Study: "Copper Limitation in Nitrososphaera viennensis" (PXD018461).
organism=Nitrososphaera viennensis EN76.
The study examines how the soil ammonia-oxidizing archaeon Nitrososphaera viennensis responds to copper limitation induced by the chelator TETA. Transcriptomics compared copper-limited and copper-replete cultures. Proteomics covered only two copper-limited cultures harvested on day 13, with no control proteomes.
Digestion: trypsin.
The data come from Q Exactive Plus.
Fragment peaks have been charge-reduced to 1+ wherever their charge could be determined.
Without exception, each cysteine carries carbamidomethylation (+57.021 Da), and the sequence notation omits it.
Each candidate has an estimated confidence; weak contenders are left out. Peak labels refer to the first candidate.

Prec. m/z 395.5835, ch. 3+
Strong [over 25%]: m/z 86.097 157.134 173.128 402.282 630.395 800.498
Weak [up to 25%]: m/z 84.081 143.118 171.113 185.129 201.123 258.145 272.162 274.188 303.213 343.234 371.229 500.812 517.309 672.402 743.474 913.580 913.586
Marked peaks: 303.213: y2, 402.282: y3, 517.309: y4, 630.395: y5, 743.474: y6, 800.498: y7, 913.586: y8, 500.812: y9^2+, 185.129: b2, 272.162: b3, 157.134: a2, 143.118: LG-CO internal, 171.113: LG internal, 173.128: LS-CO internal, 201.123: LS internal, 258.145: SLG internal, 371.229: LSLG internal, 84.081: imm K-NH3, 86.097: imm L/I
Shortlist: {"ALSLGILDVRK": "confident"}
Mods: none | Elemental formula: C53H97N15O15 | Precursor error: -0.2 ppm | Matched intensity: 97% | Cleavages seen: 8 of 10 | Source protein: Putative [LysW]-lysine/[LysW]-ornithine hydrolase (lysK, A0A060HLK9) | Location: 290-300 | Species: Nitrososphaera viennensis | Measured neutral mass: 1183.729 Da | Residues the ladder does not order: A1-L2, R10-K11